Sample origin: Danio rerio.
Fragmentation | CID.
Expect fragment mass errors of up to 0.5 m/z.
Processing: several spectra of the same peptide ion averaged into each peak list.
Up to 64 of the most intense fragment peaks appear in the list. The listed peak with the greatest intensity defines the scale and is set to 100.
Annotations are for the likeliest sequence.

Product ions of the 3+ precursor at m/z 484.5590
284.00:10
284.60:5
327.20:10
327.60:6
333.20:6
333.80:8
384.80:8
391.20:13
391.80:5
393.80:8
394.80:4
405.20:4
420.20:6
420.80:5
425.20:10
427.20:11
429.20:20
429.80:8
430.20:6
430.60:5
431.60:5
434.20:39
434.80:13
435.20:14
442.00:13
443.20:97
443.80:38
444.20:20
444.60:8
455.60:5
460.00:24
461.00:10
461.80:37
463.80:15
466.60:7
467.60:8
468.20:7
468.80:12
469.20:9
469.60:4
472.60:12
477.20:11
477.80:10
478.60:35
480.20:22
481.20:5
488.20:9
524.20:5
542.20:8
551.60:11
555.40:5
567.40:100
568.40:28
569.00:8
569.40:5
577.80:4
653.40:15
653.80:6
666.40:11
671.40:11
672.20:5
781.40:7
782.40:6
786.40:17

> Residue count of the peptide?
12 amino acid residues.

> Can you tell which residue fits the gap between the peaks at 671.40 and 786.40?
A residue mass of 115.03, that of aspartate (D), matches the observed gap of 115.00.

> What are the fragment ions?
327.20 b6-H2O^2; 333.20 y2; 333.80 y5^2; 384.80 b7-H2O^2; 391.20 y6^2; 393.80 b7^2; 434.20 b8-H2O^2; 443.20 b8^2; 477.80 b9-H2O^2; 478.60 p-H2O^3; 480.20 y3; 481.20 y3 isotope; 567.40 y4; 568.40 y4 isotope; 653.40 b11^2; 666.40 y5; 671.40 b6; 781.40 y6; 786.40 b7

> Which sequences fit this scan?
AHTMTEDVSFWK
Probability correct: 99%
Runners-up: none in contention

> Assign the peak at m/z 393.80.
Ion b7^2 is the peak at m/z 393.80: the first 7 residues (AHTMTED), charge 2+.

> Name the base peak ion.
That peak, m/z 567.40, is y4: the last 4 residues (SFWK), charge 1+.